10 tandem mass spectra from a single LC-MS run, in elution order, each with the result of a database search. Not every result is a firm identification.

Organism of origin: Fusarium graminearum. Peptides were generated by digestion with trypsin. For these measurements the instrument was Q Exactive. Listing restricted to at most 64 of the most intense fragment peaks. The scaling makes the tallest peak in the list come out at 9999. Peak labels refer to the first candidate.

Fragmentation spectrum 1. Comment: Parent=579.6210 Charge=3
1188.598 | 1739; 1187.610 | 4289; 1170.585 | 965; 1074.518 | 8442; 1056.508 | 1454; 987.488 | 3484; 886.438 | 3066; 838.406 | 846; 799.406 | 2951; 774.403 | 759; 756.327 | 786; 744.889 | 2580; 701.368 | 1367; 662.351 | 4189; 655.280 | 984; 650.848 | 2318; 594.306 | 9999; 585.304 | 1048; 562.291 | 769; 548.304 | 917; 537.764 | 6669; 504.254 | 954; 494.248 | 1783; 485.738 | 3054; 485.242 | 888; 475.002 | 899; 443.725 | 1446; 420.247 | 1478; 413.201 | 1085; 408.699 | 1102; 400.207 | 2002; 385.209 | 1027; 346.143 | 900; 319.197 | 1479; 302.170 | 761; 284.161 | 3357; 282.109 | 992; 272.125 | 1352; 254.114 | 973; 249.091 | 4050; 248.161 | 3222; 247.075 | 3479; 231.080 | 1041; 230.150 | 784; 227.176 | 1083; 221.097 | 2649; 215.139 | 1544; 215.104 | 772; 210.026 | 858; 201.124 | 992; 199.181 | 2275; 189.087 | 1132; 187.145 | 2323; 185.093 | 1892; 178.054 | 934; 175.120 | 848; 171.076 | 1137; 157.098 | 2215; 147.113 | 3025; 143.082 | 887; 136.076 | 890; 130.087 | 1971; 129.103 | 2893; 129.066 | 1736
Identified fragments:
mz,ion
147.113,y1 +K
248.161,y2 +T
319.197,y3 +A
420.247,y4 +T
548.304,y5 +Q
662.351,y6 +N
799.406,y7 +H
400.207,y7²⁺
886.438,y8 +S
443.725,y8²⁺
987.488,y9 +T
494.248,y9²⁺
1074.518,y10 +S
537.764,y10²⁺
1187.610,y11 +I
594.306,y11²⁺
650.848,y12²⁺ +I
701.368,y13²⁺ +T
744.889,y14²⁺ +S
249.091,b2 +M(+15.99)T
129.103,y1-H2O
130.087,y1-NH3
230.150,y2-H2O
302.170,y3-NH3
485.242,y9-H2O²⁺
485.738,y9-NH3²⁺
1056.508,y10-H2O
1170.585,y11-NH3
585.304,y11-H2O²⁺
185.093,b2-CH4SO
231.080,b2-H2O
272.125,b3-CH4SO
221.097,a2
171.076,int. TS-H2O
187.145,int. TI-CO
189.087,int. TS
199.181,int. II-CO
201.124,int. IS
215.139,int. TI
227.176,int. II
Best hit: M(+15.99)TSTIISTSHNQTATK
Confidence in the match: 99%
Mods: oxidation on M1
Calculated mass: 1735.8411 Da
Explained intensity: 77%
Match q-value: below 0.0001

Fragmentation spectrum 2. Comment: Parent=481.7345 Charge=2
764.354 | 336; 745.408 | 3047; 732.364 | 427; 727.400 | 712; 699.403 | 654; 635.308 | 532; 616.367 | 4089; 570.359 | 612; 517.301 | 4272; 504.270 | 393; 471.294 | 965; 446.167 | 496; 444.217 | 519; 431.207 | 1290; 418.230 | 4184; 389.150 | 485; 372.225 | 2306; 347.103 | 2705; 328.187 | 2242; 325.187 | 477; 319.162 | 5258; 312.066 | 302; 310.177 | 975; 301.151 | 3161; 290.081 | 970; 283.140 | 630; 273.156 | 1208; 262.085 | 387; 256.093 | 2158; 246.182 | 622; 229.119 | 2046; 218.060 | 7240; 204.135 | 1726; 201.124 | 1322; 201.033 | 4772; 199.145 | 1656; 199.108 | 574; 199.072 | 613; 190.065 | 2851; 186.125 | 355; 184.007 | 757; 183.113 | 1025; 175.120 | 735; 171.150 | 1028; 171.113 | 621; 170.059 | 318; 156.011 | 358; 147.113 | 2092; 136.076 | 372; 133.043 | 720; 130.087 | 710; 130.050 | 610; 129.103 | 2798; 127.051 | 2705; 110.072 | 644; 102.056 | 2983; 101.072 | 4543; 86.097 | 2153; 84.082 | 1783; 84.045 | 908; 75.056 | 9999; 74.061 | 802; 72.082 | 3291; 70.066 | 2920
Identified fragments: no ion series assigned
Best hit: not identified

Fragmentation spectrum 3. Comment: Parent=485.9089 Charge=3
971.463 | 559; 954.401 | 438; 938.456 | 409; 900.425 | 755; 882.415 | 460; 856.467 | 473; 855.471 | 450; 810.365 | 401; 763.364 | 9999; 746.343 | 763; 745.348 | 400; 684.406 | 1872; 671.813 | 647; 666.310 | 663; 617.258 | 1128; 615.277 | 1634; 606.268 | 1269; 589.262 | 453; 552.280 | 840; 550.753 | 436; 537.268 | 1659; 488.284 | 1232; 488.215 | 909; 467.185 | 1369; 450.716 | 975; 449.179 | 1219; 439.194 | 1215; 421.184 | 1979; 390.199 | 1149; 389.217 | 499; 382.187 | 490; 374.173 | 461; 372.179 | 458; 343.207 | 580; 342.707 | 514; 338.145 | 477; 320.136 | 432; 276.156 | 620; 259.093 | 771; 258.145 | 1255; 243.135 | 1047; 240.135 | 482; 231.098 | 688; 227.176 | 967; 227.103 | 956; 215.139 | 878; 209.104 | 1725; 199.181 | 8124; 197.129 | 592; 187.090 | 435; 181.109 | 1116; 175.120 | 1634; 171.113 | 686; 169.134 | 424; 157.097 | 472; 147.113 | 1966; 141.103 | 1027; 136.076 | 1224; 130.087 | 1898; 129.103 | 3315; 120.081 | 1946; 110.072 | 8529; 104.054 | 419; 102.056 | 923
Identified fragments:
mz,ion
147.113,y1 +K
276.156,y2 +E
390.199,y3 +N
537.268,y4 +F
666.310,y5 +E
763.364,y6 +P
382.187,y6²⁺
900.425,y7 +H
450.716,y7²⁺
971.463,y8 +A
550.753,y9²⁺ +E
615.277,y10²⁺ +E
671.813,y11²⁺ +I
227.176,b2 +LI
129.103,y1-H2O
130.087,y1-NH3
258.145,y2-H2O
187.090,y3-NH3²⁺
745.348,y6-H2O
746.343,y6-NH3
882.415,y7-H2O
606.268,y10-H2O²⁺
199.181,a2
181.109,int. AH-CO
209.104,int. AH
215.139,int. IE-CO
227.103,int. PE
231.098,int. EE-CO
243.135,int. IE
259.093,int. EE
320.136,int. EAH-H2O
338.145,int. EAH
372.179,int. IEE
374.173,int. PEF
488.215,int. PEFN
617.258,int. PEFNE
102.056,imm E
110.072,imm H
120.081,imm F
Best hit: LIEEAHPEFNEK
Confidence in the match: 99%
Mods: none
Calculated mass: 1454.7042 Da
Explained intensity: 75%
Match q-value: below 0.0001
From protein: glutamate--tRNA ligase (FUG_LOCUS542030, A0A4U9F0U5)

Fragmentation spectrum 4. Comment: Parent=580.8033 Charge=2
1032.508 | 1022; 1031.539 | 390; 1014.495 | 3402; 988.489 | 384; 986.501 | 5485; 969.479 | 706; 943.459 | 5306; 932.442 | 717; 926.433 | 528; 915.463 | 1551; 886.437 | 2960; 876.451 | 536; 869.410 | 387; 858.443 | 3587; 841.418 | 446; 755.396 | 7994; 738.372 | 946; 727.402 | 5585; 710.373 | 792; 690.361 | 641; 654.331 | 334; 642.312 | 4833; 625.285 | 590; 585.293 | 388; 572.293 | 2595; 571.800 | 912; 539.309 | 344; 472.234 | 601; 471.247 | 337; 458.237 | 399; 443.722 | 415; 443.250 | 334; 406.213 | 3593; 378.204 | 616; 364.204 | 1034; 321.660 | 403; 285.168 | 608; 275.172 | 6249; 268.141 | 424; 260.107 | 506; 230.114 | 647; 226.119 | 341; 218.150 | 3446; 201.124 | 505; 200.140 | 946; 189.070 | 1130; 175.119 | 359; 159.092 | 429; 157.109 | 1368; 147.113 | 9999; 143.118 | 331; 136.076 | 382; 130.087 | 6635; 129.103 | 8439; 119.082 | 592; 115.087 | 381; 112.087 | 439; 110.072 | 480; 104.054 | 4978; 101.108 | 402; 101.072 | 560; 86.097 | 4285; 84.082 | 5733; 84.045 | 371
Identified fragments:
mz,ion
147.113,y1 +K
218.150,y2 +A
275.172,y3 +G
406.213,y4 +M
690.361,y8
285.168,b2 +RQ
471.247,b3 +W
585.293,b5 +GG
642.312,b6 +G
321.660,b6²⁺
755.396,b7 +I
378.204,b7²⁺
886.437,b8 +M
443.722,b8²⁺
943.459,b9 +G
472.234,b9²⁺
1014.495,b10 +A
129.103,y1-H2O
130.087,y1-NH3
200.140,y2-H2O
201.124,y2-NH3
268.141,b2-NH3
625.285,b6-NH3
738.372,b7-NH3
869.410,b8-NH3
926.433,b9-NH3
443.250,a3
727.402,a7
858.443,a8
915.463,a9
986.501,a10
571.800,parent-H2O²⁺
572.293,parent-NH3²⁺
189.070,int. MG
260.107,int. MGA
84.045,imm Q-NH3
84.082,imm K-NH3
86.097,imm L/I
101.072,imm Q
101.108,imm K
104.054,imm M
112.087,imm R-NH3
159.092,imm W
Best hit: RQWGGGIMGAK
Confidence in the match: 99%
Mods: none
Calculated mass: 1159.5920 Da
Explained intensity: 90%
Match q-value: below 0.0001
From protein: 60S ribosomal protein L8 (FUG_LOCUS660, A0A2H3FLG9)

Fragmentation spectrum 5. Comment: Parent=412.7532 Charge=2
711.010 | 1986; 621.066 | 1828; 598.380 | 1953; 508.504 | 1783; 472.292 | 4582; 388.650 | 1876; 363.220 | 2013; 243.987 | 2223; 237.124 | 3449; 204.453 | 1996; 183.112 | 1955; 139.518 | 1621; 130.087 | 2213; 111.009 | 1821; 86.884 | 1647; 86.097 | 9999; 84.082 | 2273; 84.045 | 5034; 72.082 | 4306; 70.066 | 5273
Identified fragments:
mz,ion
472.292,y4
363.220,y7²⁺ +VPG
70.066,imm P
72.082,imm V
Best hit: VVPGTVPR
Confidence in the match: 40%
Not ruled out: none of these 60%

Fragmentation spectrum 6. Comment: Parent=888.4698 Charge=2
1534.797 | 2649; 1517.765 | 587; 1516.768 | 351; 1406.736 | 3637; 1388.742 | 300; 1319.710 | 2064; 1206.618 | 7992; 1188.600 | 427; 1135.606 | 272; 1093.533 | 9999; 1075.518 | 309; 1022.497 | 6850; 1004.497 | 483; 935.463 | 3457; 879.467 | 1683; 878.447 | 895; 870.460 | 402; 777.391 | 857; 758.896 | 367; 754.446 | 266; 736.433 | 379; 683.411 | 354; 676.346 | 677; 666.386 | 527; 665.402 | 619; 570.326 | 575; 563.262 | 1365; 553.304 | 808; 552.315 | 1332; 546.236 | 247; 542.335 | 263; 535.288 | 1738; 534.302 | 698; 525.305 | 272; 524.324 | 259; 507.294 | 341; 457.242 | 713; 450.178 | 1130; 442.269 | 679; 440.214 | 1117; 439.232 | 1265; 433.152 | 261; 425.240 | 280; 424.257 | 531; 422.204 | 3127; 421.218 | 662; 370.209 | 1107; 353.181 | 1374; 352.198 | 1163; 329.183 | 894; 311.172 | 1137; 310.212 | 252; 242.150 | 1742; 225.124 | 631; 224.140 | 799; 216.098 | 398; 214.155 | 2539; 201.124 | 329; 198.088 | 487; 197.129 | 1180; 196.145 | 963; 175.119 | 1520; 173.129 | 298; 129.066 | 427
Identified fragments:
mz,ion
175.119,y1 +R
450.178,y3 +C(+57.02)D
563.262,y4 +L
676.346,y5 +I
777.391,y6 +T
878.447,y7 +T
935.463,y8 +G
1022.497,y9 +S
1093.533,y10 +A
1206.618,y11 +L
1319.710,y12 +L
1406.736,y13 +S
1534.797,y14 +Q
242.150,b2 +QI
370.209,b3 +Q
457.242,b4 +S
570.326,b5 +L
683.411,b6 +L
754.446,b7 +A
433.152,y3-NH3
546.236,y4-NH3
1075.518,y10-H2O
1188.600,y11-H2O
1517.765,y14-NH3
758.896,y14-H2O²⁺
224.140,b2-H2O
225.124,b2-NH3
352.198,b3-H2O
353.181,b3-NH3
439.232,b4-H2O
440.214,b4-NH3
552.315,b5-H2O
553.304,b5-NH3
665.402,b6-H2O
666.386,b6-NH3
736.433,b7-H2O
214.155,a2
542.335,a5
879.467,parent-H2O²⁺
173.129,int. SL-CO
198.088,int. QS-H2O
201.124,int. SL
216.098,int. QS
311.172,int. IQS-H2O
329.183,int. IQS
442.269,int. IQSL
Best hit: QIQSLLASGTTILC(+57.02)DR
Confidence in the match: 99%
Mods: carbamidomethylation on C14
Calculated mass: 1774.9247 Da
Explained intensity: 85%
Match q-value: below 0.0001

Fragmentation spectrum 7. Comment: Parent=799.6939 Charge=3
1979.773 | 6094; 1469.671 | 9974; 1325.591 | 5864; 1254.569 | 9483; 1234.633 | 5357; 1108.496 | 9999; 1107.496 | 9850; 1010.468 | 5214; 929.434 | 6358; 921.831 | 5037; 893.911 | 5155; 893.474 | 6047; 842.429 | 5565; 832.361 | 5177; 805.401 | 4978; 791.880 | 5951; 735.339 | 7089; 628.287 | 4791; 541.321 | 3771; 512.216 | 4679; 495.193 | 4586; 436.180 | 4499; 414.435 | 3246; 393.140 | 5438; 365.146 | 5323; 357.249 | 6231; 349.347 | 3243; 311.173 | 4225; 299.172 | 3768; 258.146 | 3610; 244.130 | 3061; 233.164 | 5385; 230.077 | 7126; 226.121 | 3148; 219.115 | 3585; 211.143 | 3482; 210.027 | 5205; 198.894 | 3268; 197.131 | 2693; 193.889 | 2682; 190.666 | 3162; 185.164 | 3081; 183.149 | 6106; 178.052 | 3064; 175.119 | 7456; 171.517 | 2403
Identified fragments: no ion series assigned
Best hit: no confident match

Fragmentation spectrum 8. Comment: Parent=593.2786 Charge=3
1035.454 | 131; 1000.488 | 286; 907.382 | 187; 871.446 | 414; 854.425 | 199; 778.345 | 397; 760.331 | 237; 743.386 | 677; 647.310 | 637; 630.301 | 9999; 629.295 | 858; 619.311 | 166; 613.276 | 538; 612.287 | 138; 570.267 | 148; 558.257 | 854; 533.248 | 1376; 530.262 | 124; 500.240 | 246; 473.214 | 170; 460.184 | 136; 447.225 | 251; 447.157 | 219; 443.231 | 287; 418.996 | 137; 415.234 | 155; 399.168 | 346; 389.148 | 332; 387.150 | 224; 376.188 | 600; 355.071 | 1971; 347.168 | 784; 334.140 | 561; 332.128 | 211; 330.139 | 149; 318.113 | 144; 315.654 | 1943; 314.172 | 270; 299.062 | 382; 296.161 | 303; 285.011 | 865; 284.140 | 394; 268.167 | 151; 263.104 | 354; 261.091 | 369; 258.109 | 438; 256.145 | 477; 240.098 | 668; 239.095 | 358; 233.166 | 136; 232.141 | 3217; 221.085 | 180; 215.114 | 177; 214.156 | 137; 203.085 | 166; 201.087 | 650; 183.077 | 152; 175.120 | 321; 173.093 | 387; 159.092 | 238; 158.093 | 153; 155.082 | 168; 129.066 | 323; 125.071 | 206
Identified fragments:
mz,ion
175.120,y1 +R
232.141,y2 +G
347.168,y3 +D
533.248,y4 +W
630.301,y5 +P
315.654,y5²⁺
743.386,y6 +I
871.446,y7 +Q
1000.488,y8 +E
201.087,b2 +EA
314.172,b3 +L
647.310,b6 +FDA
778.345,b7 +M
907.382,b8 +E
1035.454,b9 +Q
158.093,y1-NH3
215.114,y2-NH3
330.139,y3-NH3
612.287,y5-H2O
613.276,y5-NH3
854.425,y7-NH3
183.077,b2-H2O
296.161,b3-H2O
443.231,b4-H2O
558.257,b5-H2O
629.295,b6-H2O
760.331,b7-H2O
173.093,a2
619.311,a6
203.085,int. AM
240.098,int. EQ-H2O
256.145,int. PW-CO
258.109,int. EQ
261.091,int. ME
263.104,int. FD
284.140,int. PW
318.113,int. DAM
332.128,int. AME
334.140,int. FDA
376.188,int. LFD
389.148,int. MEQ
399.168,int. PWD
447.157,int. DAME
447.225,int. ALFD
460.184,int. AMEQ
159.092,imm W
Best hit: EALFDAMEQIPWDGR
Confidence in the match: 99%
Mods: none
Calculated mass: 1776.8141 Da
Explained intensity: 84%
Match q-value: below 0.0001
From protein: Large ribosomal subunit protein uL4m (FUG_LOCUS237197, A0A4U9ELW6)

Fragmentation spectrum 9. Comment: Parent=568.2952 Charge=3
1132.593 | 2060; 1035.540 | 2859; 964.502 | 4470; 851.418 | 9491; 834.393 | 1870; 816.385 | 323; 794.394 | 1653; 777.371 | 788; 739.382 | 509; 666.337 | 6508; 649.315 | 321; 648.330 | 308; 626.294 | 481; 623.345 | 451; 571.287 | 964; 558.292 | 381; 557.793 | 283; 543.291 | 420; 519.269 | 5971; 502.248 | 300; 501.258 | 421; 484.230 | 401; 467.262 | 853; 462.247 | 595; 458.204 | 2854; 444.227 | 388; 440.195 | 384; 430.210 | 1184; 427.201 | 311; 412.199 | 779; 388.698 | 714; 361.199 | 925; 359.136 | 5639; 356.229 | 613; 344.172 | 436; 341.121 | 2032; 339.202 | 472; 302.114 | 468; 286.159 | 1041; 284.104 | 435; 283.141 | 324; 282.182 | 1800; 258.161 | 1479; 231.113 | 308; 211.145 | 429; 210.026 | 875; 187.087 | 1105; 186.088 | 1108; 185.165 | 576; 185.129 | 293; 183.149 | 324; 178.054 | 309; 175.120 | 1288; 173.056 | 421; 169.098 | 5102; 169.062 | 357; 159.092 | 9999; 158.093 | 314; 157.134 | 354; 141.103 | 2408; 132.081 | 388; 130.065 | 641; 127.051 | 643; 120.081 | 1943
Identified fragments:
mz,ion
175.120,y1 +R
361.199,y2 +W
462.247,y3 +T
519.269,y4 +G
666.337,y5 +F
794.394,y6 +Q
851.418,y7 +G
964.502,y8 +I
1035.540,y9 +A
1132.593,y10 +P
623.345,y11²⁺ +I
173.056,b2 +GD
359.136,b3 +W
458.204,b4 +V
571.287,b5 +I
739.382,b7 +PA
158.093,y1-NH3
344.172,y2-NH3
501.258,y4-H2O
648.330,y5-H2O
649.315,y5-NH3
777.371,y6-NH3
388.698,y6-H2O²⁺
834.393,y7-NH3
557.793,y10-H2O²⁺
558.292,y10-NH3²⁺
341.121,b3-H2O
440.195,b4-H2O
430.210,a4
543.291,a5
141.103,int. PA-CO
157.134,int. AI-CO
169.098,int. PA
183.149,int. IP-CO
185.129,int. AI
186.088,int. GQ
211.145,int. IP
282.182,int. IPA
302.114,int. DW
339.202,int. PAIG
467.262,int. PAIGQ
120.081,imm F
159.092,imm W
Best hit: GDWVIPAIGQFGTWR
Confidence in the match: 99%
Mods: none
Calculated mass: 1701.8627 Da
Explained intensity: 87%
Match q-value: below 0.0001
From protein: enoyl-[acyl-carrier-protein] reductase (FUG_LOCUS613, A0A2H3G8Q0)

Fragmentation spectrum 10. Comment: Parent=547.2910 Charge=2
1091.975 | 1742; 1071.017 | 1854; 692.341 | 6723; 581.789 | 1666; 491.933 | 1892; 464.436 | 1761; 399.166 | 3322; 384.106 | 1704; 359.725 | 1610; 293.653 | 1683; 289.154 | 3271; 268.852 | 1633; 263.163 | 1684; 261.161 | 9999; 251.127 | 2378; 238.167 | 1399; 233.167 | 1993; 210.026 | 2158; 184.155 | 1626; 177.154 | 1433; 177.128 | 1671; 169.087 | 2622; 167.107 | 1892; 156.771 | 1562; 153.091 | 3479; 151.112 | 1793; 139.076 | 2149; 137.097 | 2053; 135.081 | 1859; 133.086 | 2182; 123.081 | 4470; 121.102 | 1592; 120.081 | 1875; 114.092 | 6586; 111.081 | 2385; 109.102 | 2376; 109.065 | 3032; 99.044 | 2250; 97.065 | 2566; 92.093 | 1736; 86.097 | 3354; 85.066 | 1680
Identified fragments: no ion series assigned
Best hit: no confident match